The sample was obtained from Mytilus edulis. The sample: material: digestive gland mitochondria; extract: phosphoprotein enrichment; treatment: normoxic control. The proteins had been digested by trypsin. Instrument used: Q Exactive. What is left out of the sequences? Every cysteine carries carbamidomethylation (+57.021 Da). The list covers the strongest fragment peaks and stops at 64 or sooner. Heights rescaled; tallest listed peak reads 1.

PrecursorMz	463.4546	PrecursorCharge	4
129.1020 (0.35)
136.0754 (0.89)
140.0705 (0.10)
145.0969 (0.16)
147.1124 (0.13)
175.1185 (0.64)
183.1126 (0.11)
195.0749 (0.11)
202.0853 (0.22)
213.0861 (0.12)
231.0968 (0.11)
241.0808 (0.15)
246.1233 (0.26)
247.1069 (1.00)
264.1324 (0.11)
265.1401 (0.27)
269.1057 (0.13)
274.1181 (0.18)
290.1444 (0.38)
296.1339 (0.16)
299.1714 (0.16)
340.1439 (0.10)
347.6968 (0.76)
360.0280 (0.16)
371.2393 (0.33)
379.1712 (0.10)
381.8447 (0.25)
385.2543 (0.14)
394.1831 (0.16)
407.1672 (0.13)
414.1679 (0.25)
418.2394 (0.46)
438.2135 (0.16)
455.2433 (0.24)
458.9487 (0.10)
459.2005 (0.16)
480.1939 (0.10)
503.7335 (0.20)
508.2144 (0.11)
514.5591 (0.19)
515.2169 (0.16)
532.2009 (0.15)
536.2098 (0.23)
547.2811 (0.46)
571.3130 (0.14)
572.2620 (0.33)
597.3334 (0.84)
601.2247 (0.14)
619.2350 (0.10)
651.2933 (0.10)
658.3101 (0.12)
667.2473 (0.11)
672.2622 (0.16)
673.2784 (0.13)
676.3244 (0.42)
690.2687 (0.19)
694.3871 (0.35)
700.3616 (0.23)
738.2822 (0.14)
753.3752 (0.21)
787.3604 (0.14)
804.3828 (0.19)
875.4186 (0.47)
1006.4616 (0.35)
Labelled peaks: 136.0754 [immonium Y], 175.1185 [y1], 264.1324 [a2], 265.1401 [y4-H2O 2+], 269.1057 [int. HM], 274.1181 [b2-H2O], 290.1444 [y2], 296.1339 [int. SAH], 340.1439 [int. AHM], 381.8447 [y9 3+], 394.1831 [y6-NH3 2+], 414.1679 [b7-H2O 2+], 418.2394 [y3], 438.2135 [y7 2+], 458.9487 [prec-H2O 4+], 459.2005 [prec-NH3 4+], 503.7335 [y8 2+], 532.2009 [b4-H2O], 547.2811 [y4], 572.2620 [y9 2+], 619.2350 [b5-H2O], 651.2933 [y11 2+], 658.3101 [y5-H2O], 676.3244 [y5], 690.2687 [b6-H2O], 787.3604 [y6-NH3], 804.3828 [y6], 875.4186 [y7], 1006.4616 [y8]
Possible identities:
* QYEESAHMAQEEKDR | 0.99
Mods: none
Elemental formula: C75H115N23O30S
Calculated mass: 1849.7901 Da
Precursor mass error: -0.4 ppm
Matched intensity: 49%
Cleavages seen: 10 of 14
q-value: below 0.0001
Source protein: RDX (MEDL_36806, A0A8S3T3C9)
Position in protein: 395-409
Protein's organism: Mytilus edulis
Observed mass: 1849.789 Da